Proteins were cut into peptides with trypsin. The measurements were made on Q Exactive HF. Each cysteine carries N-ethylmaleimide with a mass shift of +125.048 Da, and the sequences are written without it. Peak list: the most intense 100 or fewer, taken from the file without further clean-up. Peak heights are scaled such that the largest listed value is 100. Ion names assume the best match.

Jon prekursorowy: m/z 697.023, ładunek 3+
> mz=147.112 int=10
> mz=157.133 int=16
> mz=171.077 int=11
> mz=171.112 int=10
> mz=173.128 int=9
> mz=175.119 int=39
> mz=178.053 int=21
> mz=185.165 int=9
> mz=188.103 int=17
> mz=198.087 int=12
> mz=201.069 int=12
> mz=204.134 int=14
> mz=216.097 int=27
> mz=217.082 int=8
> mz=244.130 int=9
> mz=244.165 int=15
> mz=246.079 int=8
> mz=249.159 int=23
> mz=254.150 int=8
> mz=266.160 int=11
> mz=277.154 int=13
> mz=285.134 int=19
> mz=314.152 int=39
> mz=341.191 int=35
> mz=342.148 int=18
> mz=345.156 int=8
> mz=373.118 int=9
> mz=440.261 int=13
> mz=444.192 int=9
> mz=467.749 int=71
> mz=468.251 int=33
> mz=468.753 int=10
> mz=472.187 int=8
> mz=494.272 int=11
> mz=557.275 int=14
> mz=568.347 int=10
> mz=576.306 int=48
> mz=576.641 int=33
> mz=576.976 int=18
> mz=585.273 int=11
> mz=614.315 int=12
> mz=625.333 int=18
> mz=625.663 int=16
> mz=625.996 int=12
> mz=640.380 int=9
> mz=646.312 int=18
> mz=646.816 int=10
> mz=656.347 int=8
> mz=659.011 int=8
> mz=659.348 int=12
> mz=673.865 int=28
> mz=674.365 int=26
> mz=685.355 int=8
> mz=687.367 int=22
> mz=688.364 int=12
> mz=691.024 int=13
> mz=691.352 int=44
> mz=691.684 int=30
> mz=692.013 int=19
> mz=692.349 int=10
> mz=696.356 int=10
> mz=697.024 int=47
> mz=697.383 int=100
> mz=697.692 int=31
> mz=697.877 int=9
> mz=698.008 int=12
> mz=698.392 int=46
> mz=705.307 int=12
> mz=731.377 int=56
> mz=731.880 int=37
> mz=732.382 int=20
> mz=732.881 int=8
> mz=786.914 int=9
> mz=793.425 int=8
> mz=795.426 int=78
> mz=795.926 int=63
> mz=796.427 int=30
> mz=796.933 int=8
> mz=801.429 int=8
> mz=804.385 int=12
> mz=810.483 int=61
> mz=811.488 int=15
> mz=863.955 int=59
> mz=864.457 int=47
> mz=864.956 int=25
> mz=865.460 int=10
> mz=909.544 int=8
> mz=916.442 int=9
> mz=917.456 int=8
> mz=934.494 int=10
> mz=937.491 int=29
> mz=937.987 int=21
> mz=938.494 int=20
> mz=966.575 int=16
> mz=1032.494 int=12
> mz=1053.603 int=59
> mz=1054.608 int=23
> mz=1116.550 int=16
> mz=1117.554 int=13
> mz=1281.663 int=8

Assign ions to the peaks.
175.119 = y1, 934.494 = y6, 467.749 = y6^2, 673.865 = y10^2, 731.377 = y11^2, 795.426 = y12^2, 863.955 = y13^2, 576.306 = y13^3, 937.491 = y14^2, 625.333 = y14^3, 659.011 = y15^3, 216.097 = b2, 705.307 = y4-NH3, 804.385 = y5-NH3, 1032.494 = y7-NH3, 786.914 = y12-NH3^2, 198.087 = b2-H2O, 345.156 = b3-H2O, 188.103 = a2, 691.024 = prec-H2O^3, 691.352 = prec-NH3^3, 697.024 = prec^3, 468.251 = y6^2 13C, 468.753 = y6^2 13C2, 576.641 = y13^3 13C, 576.976 = y13^3 13C2, 625.663 = y14^3 13C, 625.996 = y14^3 13C2, 659.348 = y15^3 13C, 674.365 = y10^2 13C, 691.684 = prec-NH3^3 13C, 692.013 = prec-NH3^3 13C2, 692.349 = prec-NH3^3 13C3, 731.880 = y11^2 13C, 732.382 = y11^2 13C2, 732.881 = y11^2 13C3, 795.926 = y12^2 13C, 796.427 = y12^2 13C2, 796.933 = y12^2 13C3, 864.457 = y13^2 13C, 864.956 = y13^2 13C2, 865.460 = y13^2 13C3, 937.987 = y14^2 13C, 938.494 = y14^2 13C2

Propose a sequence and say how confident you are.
{"NTFHKDVVVDLVCYRR": "99%"}
Probable co-eluting peptide: LCSGVLGTVVHGK (2+), giving 147.112 = y1, 204.134 = y2, 341.191 = y3, 342.148 = b2, 440.261 = y4, 585.273 = b5, 640.380 = y6, 810.483 = y8, 909.544 = y9, 966.575 = y10, 1053.603 = y11, 1281.663 = y12